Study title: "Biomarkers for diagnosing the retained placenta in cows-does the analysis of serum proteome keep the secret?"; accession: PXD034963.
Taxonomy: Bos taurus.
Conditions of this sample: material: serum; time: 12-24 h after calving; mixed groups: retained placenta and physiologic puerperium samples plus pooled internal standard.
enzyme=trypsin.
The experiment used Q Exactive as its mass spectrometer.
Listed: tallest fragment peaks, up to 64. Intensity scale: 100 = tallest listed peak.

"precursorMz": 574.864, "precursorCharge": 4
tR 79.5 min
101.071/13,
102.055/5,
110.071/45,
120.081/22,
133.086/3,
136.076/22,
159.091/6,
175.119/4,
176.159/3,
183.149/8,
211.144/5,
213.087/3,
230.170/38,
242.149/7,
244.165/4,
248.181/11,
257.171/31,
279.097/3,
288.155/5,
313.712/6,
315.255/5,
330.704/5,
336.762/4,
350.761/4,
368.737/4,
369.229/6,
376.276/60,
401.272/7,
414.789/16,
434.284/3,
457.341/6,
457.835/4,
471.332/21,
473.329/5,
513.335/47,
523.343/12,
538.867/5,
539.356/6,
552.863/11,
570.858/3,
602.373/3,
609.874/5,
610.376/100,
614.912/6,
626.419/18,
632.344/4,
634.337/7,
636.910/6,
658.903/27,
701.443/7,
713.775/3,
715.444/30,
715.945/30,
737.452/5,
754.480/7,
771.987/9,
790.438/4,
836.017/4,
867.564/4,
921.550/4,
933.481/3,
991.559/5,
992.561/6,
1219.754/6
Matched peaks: y_1+ +K[TMT6plex] (376.276), y_2+ +H (513.335), y_2++ (257.171), y_3+ +I (626.419), y_3++ (313.712), y_4+ +Q (754.480), y_5+ +L (867.564), y_5++ (434.284), y_7++ +PI (539.356), b_2++ +[TMT6plex]-K[TMT6plex]I (350.761), b_3++ +Q (414.789), b_4++ +L (471.332), b_5++ +Y (552.863), b_6+ +D (1219.754), b_6++ (610.376), b_7++ +P (658.903), b_8++ +I (715.444), b_9++ +L (771.987), b_10++ +Q (836.017), y_4-NH3+ (737.452), y_4-NH3++ (369.229), int(PI-CO) (183.149), int(PI) (211.144), int(DP) (213.087), int(IQ) (242.149), int(YD) (279.097), immonium Q (101.071), immonium H (110.071), immonium Y (136.076), intact tag (230.170), b_8++ 13C (715.945)
Best candidate: [TMT6plex]-K[TMT6plex]IQLYDPILQIHK[TMT6plex]
Match probability: 99%
Calculated monoisotopic mass: 2295.4287 Da; Explained intensity: 76%; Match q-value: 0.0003; Source protein: Lipopolysaccharide-binding protein (LBP, Q2TBI0); Order taken from the database: K1-I2